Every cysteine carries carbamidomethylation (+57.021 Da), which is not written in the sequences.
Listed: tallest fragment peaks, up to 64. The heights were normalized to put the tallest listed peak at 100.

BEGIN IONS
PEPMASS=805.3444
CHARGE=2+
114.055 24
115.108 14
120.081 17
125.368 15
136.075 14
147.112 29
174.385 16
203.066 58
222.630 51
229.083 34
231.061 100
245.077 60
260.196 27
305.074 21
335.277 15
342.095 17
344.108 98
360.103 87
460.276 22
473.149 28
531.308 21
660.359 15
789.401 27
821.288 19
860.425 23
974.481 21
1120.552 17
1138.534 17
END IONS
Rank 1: [Acetyl]-ADDEYNAEEAAELK [0.99]
Elemental formula: C67H100N16O30; Calculated monoisotopic mass: 1608.6791 Da; Explained intensity: 80%; Backbone bonds with an ion: 12 of 13; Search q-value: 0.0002; From protein: 40S ribosomal protein S15 (BJF96_g7752, A0A2J8ES41)
Annotation: 147.112 [y(1)], 260.196 [y(2)], 460.276 [y(4)], 531.308 [y(5)], 660.359 [y(6)], 789.401 [y(7)], 860.425 [y(8)], 974.481 [y(9)], 114.055 [b(1)], 229.083 [b(2)], 344.108 [b(3)], 473.149 [b(4)], 821.288 [b(7)], 203.066 [int. DD-CO], 231.061 [int. DD], 245.077 [int. DE], 342.095 [int. DDE-H2O], 360.103 [int. DDE], 136.075 [imm(Y)]

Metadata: The sample was sourced from Verticillium dahliae JR2. Mycelium grown 5 days in potato dextrose medium; protein extraction, GFP-Trap agarose pull-down, chloroform-methanol extraction, trypsin digest with RapiGest, StageTip cleanup; nanoLC-MS/MS on Q Exactive HF (HCD), MaxQuant/Perseus label-free analysis. Sample conditions: strain: JR2; material: mycelium; medium: potato dextrose medium; time: 5 days growth; extract: GFP-Trap pull-down eluate. Cleaved with trypsin. Measurements were performed with Q Exactive HF as the instrument. Fragments with a clear isotope pattern were recalculated as singly charged ions.